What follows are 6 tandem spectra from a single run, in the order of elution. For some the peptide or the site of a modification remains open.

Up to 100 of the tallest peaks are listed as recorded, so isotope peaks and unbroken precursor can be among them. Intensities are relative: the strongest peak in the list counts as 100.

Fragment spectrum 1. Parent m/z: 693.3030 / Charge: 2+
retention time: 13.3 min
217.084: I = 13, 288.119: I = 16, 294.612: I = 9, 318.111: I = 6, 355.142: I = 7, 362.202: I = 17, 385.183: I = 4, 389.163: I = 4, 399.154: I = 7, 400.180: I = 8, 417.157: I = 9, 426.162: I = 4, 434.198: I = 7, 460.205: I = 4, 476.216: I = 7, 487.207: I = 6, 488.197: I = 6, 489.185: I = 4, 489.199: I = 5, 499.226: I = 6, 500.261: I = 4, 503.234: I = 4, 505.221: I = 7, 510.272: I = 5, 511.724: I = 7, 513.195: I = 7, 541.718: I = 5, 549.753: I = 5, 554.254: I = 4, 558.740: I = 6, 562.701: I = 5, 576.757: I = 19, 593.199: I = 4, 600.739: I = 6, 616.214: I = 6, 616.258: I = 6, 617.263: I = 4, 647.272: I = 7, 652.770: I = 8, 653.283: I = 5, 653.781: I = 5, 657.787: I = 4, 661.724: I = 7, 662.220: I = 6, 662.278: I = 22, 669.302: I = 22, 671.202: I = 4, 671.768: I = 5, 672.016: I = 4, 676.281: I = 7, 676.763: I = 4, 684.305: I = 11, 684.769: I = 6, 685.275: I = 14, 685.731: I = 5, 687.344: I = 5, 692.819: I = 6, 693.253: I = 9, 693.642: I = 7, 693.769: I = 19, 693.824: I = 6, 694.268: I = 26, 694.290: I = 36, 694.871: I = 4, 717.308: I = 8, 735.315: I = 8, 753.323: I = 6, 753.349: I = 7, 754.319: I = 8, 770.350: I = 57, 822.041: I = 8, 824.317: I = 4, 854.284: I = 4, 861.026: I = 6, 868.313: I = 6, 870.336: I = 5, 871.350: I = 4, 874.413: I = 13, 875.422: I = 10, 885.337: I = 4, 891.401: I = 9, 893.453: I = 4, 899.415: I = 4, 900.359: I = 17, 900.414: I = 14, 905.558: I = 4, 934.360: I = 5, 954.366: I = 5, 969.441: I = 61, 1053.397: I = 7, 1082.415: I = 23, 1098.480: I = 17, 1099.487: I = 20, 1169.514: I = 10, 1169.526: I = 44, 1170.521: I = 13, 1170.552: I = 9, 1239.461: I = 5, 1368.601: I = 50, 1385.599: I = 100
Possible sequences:
#1 SEAEAQTC[+57.0215]FNTK	0.99
Fragment annotation: parent at 1385.60, y8 at 969.44, y6 at 770.35, y10 at 1169.53, y5 at 669.30, y9 isotope at 1099.49, y10-NH3++ at 576.76, y9 at 1098.48, y3 at 362.20, b3 at 288.12, b2 at 217.08, y10 isotope at 1170.52, parent-H2O++ at 684.31, b4 at 417.16, b7 at 717.31, int(AEAQ) at 400.18, b4-H2O at 399.15, y8-H2O++ at 476.22, b5 at 488.20, y6-NH3 at 753.32, b6 at 616.26, y9++ at 549.75, b6 isotope at 617.26, a5 at 460.21

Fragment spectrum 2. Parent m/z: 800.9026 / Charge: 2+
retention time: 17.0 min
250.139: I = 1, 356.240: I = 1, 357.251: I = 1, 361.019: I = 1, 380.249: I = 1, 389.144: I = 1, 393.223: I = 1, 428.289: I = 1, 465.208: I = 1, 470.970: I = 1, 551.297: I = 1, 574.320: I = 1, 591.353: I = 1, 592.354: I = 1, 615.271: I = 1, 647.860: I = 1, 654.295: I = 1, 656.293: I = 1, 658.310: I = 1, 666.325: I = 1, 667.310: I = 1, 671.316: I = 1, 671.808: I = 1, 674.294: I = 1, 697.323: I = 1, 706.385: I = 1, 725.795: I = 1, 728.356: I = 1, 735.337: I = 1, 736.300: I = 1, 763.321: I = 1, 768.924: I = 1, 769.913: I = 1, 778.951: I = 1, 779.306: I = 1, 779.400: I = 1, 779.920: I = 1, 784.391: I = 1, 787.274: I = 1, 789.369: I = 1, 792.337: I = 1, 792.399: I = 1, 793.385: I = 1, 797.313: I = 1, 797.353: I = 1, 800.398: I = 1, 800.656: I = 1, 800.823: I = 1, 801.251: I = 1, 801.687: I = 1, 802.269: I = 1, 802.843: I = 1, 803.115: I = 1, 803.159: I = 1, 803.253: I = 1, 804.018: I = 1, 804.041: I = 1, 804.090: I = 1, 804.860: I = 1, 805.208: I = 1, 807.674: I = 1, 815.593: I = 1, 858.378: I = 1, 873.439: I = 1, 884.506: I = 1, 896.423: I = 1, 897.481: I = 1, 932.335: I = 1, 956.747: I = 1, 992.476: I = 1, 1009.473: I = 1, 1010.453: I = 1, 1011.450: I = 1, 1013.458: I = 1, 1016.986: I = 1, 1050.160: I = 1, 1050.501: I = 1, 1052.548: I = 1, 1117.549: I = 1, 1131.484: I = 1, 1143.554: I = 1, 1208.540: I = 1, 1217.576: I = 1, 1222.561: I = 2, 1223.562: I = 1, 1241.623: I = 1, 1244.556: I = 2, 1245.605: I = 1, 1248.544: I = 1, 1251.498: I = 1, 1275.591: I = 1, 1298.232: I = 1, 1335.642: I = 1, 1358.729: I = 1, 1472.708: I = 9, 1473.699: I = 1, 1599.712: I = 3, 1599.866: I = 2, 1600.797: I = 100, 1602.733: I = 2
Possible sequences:
#1 KHLGDDTQDYAPLK	0.60
Fragment annotation: parent at 1600.80, y13 at 1472.71, y11 at 1222.56, b11 at 1244.56, y3 at 357.25, y12 at 1335.64, y4 at 428.29, y5 at 591.35, parent-NH3++ at 792.40, b9 at 1010.45, b12++ at 671.32, y9 at 1050.50, b6 at 666.33, y6 at 706.39, y11 isotope at 1223.56, b5 at 551.30, y5 isotope at 592.35, b9 isotope at 1011.45, y5-NH3 at 574.32

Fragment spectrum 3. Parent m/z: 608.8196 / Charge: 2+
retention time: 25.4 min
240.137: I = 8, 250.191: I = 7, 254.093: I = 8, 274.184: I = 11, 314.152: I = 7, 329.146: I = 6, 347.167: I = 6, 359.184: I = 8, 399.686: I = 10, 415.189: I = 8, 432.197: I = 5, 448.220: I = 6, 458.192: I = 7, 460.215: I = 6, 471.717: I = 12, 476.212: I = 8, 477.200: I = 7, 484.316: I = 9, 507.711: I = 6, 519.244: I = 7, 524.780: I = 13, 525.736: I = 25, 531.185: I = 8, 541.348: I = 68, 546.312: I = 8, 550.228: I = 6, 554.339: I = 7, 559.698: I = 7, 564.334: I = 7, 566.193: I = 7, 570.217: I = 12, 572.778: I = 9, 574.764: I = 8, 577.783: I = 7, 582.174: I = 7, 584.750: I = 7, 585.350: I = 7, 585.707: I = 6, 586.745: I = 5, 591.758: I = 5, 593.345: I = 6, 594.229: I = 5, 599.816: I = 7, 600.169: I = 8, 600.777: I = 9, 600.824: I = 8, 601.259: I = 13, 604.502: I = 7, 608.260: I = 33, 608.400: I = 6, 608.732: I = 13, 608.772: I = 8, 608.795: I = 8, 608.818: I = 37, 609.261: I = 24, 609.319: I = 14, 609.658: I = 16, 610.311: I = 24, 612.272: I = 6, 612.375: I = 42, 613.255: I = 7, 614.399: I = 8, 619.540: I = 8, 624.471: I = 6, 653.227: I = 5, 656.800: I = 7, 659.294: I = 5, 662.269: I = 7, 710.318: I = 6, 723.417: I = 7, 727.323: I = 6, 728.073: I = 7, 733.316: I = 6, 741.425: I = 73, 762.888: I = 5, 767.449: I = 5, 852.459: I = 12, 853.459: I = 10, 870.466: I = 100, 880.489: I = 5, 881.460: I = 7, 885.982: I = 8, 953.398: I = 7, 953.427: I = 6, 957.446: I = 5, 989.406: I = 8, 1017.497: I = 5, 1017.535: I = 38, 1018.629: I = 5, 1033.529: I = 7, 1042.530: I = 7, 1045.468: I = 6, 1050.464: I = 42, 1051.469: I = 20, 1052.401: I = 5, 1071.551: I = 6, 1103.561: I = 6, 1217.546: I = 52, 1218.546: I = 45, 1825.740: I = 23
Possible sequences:
#1 AGAFEEAGPIVR	0.99
Fragment annotation: y8 at 870.47, y7 at 741.43, y5 at 541.35, y6 at 612.38, y9 at 1017.54, parent++ at 608.82, parent++ isotope at 609.32, y8-H2O at 852.46, y2 at 274.18, y8-H2O isotope at 853.46, y4 at 484.32, b5 at 476.21, y7-H2O at 723.42, b11 at 1042.53, parent-H2O++ at 599.82, int(AFEE) at 477.20, b4 at 347.17, a5 at 448.22, y10-NH3 at 1071.55, b8 at 733.32

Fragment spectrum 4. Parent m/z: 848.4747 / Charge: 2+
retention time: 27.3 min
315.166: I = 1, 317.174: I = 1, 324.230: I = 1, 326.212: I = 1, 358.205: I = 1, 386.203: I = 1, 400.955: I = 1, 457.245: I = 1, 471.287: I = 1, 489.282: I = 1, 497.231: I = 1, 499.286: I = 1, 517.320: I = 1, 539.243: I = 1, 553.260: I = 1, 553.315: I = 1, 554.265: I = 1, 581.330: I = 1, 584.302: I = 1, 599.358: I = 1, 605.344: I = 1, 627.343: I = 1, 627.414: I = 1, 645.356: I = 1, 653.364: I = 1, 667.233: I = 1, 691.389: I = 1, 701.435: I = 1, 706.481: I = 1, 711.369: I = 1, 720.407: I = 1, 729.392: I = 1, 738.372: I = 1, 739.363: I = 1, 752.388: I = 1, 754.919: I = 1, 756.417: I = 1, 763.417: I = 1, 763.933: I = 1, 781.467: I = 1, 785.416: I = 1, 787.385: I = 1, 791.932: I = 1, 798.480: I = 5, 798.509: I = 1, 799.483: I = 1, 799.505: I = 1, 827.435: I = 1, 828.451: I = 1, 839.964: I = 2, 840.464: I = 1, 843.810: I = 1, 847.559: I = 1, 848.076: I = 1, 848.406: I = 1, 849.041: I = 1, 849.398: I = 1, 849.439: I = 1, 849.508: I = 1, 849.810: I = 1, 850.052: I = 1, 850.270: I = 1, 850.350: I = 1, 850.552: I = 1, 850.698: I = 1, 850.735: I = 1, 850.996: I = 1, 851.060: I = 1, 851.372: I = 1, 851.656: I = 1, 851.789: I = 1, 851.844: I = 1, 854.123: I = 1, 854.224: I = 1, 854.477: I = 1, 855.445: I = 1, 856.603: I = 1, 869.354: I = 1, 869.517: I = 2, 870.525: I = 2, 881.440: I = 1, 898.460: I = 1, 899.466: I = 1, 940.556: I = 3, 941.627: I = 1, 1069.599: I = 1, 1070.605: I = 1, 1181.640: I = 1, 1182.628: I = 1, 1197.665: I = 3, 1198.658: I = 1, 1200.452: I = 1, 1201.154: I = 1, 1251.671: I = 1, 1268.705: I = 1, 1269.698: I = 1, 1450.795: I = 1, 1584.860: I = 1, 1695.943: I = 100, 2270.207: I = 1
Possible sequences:
#1 IGSGLAQEAAPLVDKAR	0.90
Fragment annotation: parent at 1695.94, y7 at 798.48, y11 at 1197.67, y9 at 940.56, parent-NH3++ at 839.96, y8 at 869.52, y10 at 1069.60, y7-NH3 at 781.47, y16++ at 791.93, y12 isotope at 1269.70, y12 at 1268.71, b10 at 898.46, b6 at 499.29, y7 isotope at 799.48, y10 isotope at 1070.61, b10 isotope at 899.47, b4 at 315.17, y15++ at 763.42, y13++ at 691.39, y15-NH3++ at 754.92, y4 at 489.28, b7 at 627.34, b8-NH3 at 739.36, y6 at 701.44, b15 at 1450.80, parent-NH3++ isotope at 840.46, b8-H2O at 738.37, b10-NH3 at 881.44, b9 at 827.44, y12-NH3 at 1251.67

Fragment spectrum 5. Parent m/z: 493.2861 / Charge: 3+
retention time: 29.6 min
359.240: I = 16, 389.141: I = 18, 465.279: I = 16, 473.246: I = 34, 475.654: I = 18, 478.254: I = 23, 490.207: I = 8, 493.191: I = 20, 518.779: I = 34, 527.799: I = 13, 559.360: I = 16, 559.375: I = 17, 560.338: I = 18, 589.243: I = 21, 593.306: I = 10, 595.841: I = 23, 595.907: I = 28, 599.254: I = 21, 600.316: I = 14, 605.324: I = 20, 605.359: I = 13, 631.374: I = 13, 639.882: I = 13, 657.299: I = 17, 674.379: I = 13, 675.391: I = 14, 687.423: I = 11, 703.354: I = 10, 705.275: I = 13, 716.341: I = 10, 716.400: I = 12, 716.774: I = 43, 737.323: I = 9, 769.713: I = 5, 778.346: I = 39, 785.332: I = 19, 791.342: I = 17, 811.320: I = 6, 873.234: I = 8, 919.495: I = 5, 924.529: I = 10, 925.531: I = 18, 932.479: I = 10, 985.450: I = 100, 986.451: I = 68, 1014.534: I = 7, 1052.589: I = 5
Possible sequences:
#1 AQLLQHLDTVAIR	0.90
Fragment annotation: b11++ at 595.84, y3 at 359.24, y5 at 559.36, y11-NH3++ at 631.37, y11++ at 639.88, y6 at 674.38, y8 at 924.53, b8 at 919.50, y9 at 1052.59

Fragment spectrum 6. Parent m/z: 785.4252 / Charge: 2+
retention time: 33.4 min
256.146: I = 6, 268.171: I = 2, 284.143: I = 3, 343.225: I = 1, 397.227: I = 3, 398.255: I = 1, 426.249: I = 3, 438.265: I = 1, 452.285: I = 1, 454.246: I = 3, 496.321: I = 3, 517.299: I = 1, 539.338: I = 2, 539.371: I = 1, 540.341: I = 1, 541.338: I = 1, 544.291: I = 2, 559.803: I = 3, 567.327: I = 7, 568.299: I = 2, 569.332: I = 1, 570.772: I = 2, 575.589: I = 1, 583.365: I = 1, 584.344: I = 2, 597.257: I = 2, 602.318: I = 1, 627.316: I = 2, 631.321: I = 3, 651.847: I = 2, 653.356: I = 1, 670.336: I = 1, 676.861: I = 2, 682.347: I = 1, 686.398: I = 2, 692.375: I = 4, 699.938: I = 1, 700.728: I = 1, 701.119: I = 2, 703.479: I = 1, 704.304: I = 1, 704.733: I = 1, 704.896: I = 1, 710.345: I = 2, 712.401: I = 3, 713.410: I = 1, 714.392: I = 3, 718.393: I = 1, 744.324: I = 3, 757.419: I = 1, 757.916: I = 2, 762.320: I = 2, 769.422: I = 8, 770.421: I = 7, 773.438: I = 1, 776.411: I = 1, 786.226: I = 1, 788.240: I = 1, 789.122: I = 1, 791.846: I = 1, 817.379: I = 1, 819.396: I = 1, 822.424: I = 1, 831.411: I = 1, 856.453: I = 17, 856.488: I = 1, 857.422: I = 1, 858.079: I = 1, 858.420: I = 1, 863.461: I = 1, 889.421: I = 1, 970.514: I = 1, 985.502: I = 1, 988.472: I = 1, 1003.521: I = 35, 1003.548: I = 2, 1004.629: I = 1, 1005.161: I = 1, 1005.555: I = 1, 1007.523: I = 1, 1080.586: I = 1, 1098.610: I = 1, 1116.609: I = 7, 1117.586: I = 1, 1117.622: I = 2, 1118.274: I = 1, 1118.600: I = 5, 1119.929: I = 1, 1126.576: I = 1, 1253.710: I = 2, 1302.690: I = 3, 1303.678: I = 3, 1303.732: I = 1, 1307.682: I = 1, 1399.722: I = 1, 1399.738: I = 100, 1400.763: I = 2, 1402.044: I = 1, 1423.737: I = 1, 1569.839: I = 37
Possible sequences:
#1 GLPWIFSGESVHLK	0.99
Fragment annotation: y12 at 1399.74, parent at 1569.84, y9 at 1003.52, y8 at 856.45, y7 at 769.42, b5 at 567.33, y10 at 1116.61, y7 isotope at 770.42, int(LPW) at 397.23, y4 at 496.32, y6 at 712.40, a4 at 426.25, b4 at 454.25, y11 at 1302.69, int(PWIFS) at 631.32, b6 at 714.39, y11++ at 651.85, y10 isotope at 1117.62, int(PWIF) at 544.29, a5 at 539.34, y5 at 583.37, a5 isotope at 540.34, y6 isotope at 713.41, b13 at 1423.74, y9-H2O at 985.50

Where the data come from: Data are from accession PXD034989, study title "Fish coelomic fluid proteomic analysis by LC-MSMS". Whole fluids stacked on NuPAGE gel and in-gel trypsin digested; HPLC fractions digested in solution. nanoLC on Aurora C18 column with 120 min (fluids) or 40 min (fractions) gradient, timsTOF Pro PASEF DDA. Sample conditions: organism: Oncorhynchus mykiss. The peptides result from digestion with trypsin. MS/MS acquired on timsTOF Pro.